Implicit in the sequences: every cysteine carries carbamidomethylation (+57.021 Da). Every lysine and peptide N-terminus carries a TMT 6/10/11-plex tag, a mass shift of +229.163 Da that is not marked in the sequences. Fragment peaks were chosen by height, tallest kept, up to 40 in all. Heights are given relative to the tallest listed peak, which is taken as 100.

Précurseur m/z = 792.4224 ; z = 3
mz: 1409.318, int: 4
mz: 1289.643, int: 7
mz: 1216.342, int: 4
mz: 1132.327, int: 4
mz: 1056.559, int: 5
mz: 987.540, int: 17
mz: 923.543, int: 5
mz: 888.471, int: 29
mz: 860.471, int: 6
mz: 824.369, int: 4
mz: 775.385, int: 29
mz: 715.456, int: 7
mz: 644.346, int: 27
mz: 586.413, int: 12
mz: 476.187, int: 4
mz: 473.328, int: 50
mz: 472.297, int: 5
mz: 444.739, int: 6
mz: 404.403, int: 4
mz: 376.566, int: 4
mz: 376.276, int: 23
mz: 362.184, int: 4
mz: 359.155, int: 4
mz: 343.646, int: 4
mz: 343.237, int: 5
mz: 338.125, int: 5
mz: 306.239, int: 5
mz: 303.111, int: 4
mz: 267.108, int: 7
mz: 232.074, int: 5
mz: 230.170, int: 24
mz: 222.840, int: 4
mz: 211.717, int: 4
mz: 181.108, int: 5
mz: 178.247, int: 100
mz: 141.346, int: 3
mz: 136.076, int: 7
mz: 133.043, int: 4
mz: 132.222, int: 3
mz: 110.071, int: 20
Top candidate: IEGDMIVCAAYAHELPK (confidence 99%)
Mods: only the fixed ones; Elemental formula: C100[13C]8H173N23[15N]2O30S2; Theoretical neutral mass: 2374.2431 Da; Bond coverage: 10 of 16; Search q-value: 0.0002; Protein match: Large ribosomal subunit protein uL18 (RPL5, P46777); Neutral mass: 2374.245 Da
Peaks accounted for:
y1	376.28
y2	473.33
y3	586.41
y4	715.46
b2	472.30
b4	644.35
b5	775.39
b6	888.47
b7	987.54
b10	1289.64
a6	860.47
internal CA	232.07
internal HE	267.11
internal CAA	303.11
immonium H	110.07
immonium C(cam)	133.04
immonium Y	136.08
cleaved tag	230.17

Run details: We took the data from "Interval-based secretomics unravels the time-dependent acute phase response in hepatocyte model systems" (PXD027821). Organism: Homo sapiens. Sample details: material: secretome (cell culture supernatant). The digestion used trypsin. Instrument = Q Exactive.